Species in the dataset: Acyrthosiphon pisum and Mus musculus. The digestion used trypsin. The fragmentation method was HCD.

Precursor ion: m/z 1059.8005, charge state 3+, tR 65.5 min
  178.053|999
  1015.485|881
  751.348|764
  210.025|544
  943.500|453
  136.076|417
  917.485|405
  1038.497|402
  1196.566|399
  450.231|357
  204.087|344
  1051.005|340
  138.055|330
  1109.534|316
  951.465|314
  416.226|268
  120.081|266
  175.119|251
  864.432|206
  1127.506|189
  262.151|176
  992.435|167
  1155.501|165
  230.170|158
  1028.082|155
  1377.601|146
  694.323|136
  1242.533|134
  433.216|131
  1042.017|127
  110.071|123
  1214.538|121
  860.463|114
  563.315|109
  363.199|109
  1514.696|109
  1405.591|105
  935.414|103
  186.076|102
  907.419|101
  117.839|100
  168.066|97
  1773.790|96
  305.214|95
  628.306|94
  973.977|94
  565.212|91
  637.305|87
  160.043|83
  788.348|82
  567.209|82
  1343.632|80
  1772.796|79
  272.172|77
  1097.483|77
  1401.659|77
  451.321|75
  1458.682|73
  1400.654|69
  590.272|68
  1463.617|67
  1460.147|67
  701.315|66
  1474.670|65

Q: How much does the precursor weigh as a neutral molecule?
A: 3176.380 Da, i.e. (m/z − 1.00728) × 3.

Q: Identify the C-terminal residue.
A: Residue: arginine (R).

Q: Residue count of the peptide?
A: Length: 36 residues.

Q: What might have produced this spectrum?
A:
1. VC(+57.02)GRGGGGSFGYSYGGGSGGGFSASSLGGGFGGGSR (prob. 0.99)

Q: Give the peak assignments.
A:
mz,ion
120.081,immonium F
136.076,immonium Y
175.119,y1
262.151,y2
433.216,y5
590.272,y14-17^2
637.305,y7
694.323,y8
701.315,b8
751.348,y9
788.348,b9
864.432,y10
907.419,a10
935.414,b10
951.465,y11
992.435,b11
1038.497,y12
1109.534,y13
1127.506,a12
1155.501,b12
1196.566,y14
1214.538,a13
1242.533,b13
1343.632,y15
1377.601,a14
1400.654,y16
1401.659,y16 iso1
1405.591,b14
1514.696,y18
1772.796,y22
1773.790,y22 iso1

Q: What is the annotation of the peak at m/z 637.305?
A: m/z 637.305 is y7: the last 7 residues (GFGGGSR), charge 1+.

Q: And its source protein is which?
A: Keratin, type I cytoskeletal 9 (KRT9, P35527, Homo sapiens), residues 60 to 95.

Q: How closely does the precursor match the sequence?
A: m/z (calc) = 1059.7991; error = +1.3 ppm.